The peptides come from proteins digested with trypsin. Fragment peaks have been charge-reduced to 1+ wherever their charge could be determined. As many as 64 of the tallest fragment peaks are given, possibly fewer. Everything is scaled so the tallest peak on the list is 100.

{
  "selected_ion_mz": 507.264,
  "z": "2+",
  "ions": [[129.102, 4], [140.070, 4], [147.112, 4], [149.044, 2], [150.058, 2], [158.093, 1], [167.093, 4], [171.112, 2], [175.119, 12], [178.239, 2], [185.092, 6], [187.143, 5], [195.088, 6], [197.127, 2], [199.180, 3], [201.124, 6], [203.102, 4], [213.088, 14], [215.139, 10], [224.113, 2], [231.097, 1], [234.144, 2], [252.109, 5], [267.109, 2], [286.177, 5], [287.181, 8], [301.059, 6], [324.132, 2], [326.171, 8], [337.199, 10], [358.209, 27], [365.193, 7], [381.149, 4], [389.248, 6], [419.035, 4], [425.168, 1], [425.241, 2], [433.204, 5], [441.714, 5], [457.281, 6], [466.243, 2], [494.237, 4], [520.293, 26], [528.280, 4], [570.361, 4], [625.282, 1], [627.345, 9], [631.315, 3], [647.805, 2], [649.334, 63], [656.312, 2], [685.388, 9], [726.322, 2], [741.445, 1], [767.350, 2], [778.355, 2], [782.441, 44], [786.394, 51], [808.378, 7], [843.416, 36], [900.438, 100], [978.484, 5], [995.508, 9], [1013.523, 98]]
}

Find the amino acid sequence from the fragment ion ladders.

A neutral mass of 1012.513 Da follows from the precursor at m/z 507.264 with charge 2+.

y fragments, read from the C-terminus, starting with one water and one proton (19.018):
y1 175.119: +156.101 = R
y3 389.248: +214.129 = a gap, perhaps L/I + T
y4 520.293: +131.045 = M
y5 649.334: +129.041 = E
y6 786.394: +137.060 = H
y7 843.416: +57.022 = G
y8 900.438: +57.022 = G
Interval from the last y ion to the full peptide (MH+): 113.08 = L/I

b fragments, read from the N-terminus, starting with one proton (1.007):
b2 171.112: +170.105 = a gap, perhaps A + V, or G + L/I
b4 365.193: +194.081 = a gap, perhaps G + H
b5 494.237: +129.044 = E
b6 625.282: +131.045 = M
b7 726.322: +101.040 = T
Subtract the last b ion from the whole peptide (MH+, less water): 269.19 = a gap, perhaps L/I + R

Across the two ladders, b 726.322 to the complement of y 175.119: 113.09 = L/I

Sequence matched: LGGHEMTLR (theoretical mass 1012.512 Da). Note that the steps do not separate L from I.

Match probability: 99%
Marked peaks: [(158.093, "y1-NH3"), (167.093, "GH-CO internal"), (171.112, "b2"), (175.119, "y1"), (187.143, "TL-CO internal"), (195.088, "GH internal"), (197.127, "TL-H2O internal"), (215.139, "TL internal"), (252.109, "GGH internal"), (267.109, "HE internal"), (324.132, "GHE internal"), (337.199, "a4"), (365.193, "b4"), (381.149, "GGHE internal"), (389.248, "y3"), (441.714, "y8-H2O++"), (466.243, "a5"), (494.237, "b5"), (520.293, "y4"), (625.282, "b6"), (649.334, "y5"), (726.322, "b7"), (786.394, "y6"), (843.416, "y7"), (900.438, "y8"), (1013.523, "precursor")]